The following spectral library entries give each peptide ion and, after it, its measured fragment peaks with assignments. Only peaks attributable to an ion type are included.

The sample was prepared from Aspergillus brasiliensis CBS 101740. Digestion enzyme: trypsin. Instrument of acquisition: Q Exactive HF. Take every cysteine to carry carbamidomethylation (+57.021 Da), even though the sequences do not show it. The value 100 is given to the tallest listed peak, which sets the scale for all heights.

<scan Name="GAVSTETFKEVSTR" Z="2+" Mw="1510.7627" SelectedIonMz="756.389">
<masses>228.133 591.306 642.820 643.318 692.354 719.397 747.377 866.464 967.512 1096.546 1197.607 1284.638</masses>
<heights>79 72 50 67 65 53 97 83 67 100 57 89</heights>
<ann>"b3" "y5" "y11++" "y11++ iso1" "y12++" "y6" "p-H2O++" "y7" "y8" "y9" "y10" "y11"</ann>
</scan>
How sure: firm, 99%